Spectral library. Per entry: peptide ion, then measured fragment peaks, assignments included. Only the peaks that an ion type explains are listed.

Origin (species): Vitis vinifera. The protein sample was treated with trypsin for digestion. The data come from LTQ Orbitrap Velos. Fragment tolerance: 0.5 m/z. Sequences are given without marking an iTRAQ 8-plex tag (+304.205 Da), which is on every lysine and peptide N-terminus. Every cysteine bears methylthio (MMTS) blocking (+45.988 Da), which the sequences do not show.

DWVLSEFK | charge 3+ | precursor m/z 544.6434
* mz:159.09 | height:5 | label:imm(W)
* mz:299.77 | height:9 | label:y2^2+
* mz:407.81 | height:6 | label:y4^2+
* mz:409.76 | height:15 | label:b4^2+
* mz:420.24 | height:27 | label:b1
* mz:444.28 | height:5 | label:b5-H2O^2+
* mz:451.34 | height:100 | label:y1
* mz:453.38 | height:4 | label:b5^2+
* mz:464.30 | height:5 | label:y5^2+
* mz:508.82 | height:37 | label:b6-H2O^2+
* mz:517.67 | height:8 | label:b6^2+
* mz:582.44 | height:4 | label:b7-H2O^2+
* mz:591.30 | height:28 | label:b7^2+
* mz:598.41 | height:60 | label:y2
* mz:606.32 | height:57 | label:b2
* mz:677.50 | height:17 | label:a3
* mz:705.41 | height:82 | label:b3
* mz:727.46 | height:17 | label:y3
* mz:796.47 | height:4 | label:y4-H2O
* mz:814.47 | height:34 | label:y4
* mz:818.52 | height:21 | label:b4
* mz:887.50 | height:9 | label:b5-H2O
* mz:905.54 | height:5 | label:b5
* mz:927.56 | height:9 | label:y5
* mz:1034.60 | height:12 | label:b6
Probability: 99%

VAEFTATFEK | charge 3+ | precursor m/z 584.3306
* mz:364.25 | height:9 | label:y3^2+
* mz:404.28 | height:36 | label:b1
* mz:414.82 | height:9 | label:y4^2+
* mz:417.74 | height:34 | label:b5-H2O^2+
* mz:426.75 | height:25 | label:b5^2+
* mz:441.27 | height:9 | label:y5-H2O^2+
* mz:451.33 | height:97 | label:y1
* mz:453.24 | height:23 | label:b6-H2O^2+
* mz:475.32 | height:33 | label:b2
* mz:503.83 | height:36 | label:b7-H2O^2+
* mz:512.88 | height:25 | label:b7^2+
* mz:577.29 | height:70 | label:b8-H2O^2+
* mz:580.36 | height:90 | label:y2
* mz:604.36 | height:100 | label:b3
* mz:641.85 | height:7 | label:b9-H2O^2+
* mz:650.79 | height:17 | label:b9^2+
* mz:723.51 | height:21 | label:a4
* mz:727.45 | height:66 | label:y3
* mz:751.43 | height:58 | label:b4
* mz:828.50 | height:47 | label:y4
* mz:834.47 | height:34 | label:b5-H2O
* mz:852.49 | height:35 | label:b5
* mz:881.51 | height:6 | label:y5-H2O
* mz:899.52 | height:17 | label:y5
* mz:905.51 | height:9 | label:b6-H2O
* mz:923.54 | height:38 | label:b6
* mz:982.55 | height:4 | label:y6-H2O
* mz:1000.57 | height:4 | label:y6
* mz:1006.58 | height:47 | label:b7-H2O
* mz:1024.59 | height:24 | label:b7
Probability: 99%

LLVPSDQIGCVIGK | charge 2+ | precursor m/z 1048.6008
* mz:390.38 | height:1 | label:a1
* mz:418.38 | height:11 | label:b1
* mz:451.42 | height:1 | label:y1
* mz:503.41 | height:2 | label:a2
* mz:508.41 | height:2 | label:y2
* mz:531.37 | height:17 | label:b2
* mz:602.59 | height:3 | label:a3
* mz:621.56 | height:2 | label:y3
* mz:630.50 | height:34 | label:b3
* mz:720.58 | height:1 | label:y4
* mz:926.68 | height:7 | label:y6
* mz:929.70 | height:9 | label:b6
* mz:1150.73 | height:4 | label:y8-NH3
* mz:1167.72 | height:8 | label:y8
* mz:1170.81 | height:5 | label:b8
* mz:1227.81 | height:2 | label:b9
* mz:1376.83 | height:2 | label:b10
* mz:1448.88 | height:2 | label:y11-H2O
* mz:1466.83 | height:100 | label:y11
* mz:1475.84 | height:3 | label:b11
* mz:1565.87 | height:9 | label:y12
* mz:1588.98 | height:5 | label:b12
* mz:1678.97 | height:14 | label:y13
Probability: 99%

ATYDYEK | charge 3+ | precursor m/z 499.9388
* mz:136.08 | height:56 | label:imm(Y)
* mz:290.67 | height:5 | label:y2^2+
* mz:369.23 | height:6 | label:b4-H2O^2+
* mz:372.28 | height:13 | label:y3^2+
* mz:376.27 | height:24 | label:b1
* mz:378.32 | height:5 | label:b4^2+
* mz:429.67 | height:75 | label:y4^2+
* mz:451.36 | height:100 | label:y1
* mz:459.29 | height:12 | label:b2-H2O
* mz:459.78 | height:34 | label:b5^2+
* mz:477.31 | height:25 | label:b2
* mz:524.20 | height:24 | label:b6^2+
* mz:580.40 | height:52 | label:y2
* mz:640.39 | height:19 | label:b3
* mz:743.46 | height:15 | label:y3
* mz:755.43 | height:76 | label:b4
* mz:858.47 | height:7 | label:y4
* mz:918.53 | height:17 | label:b5
Probability: 99%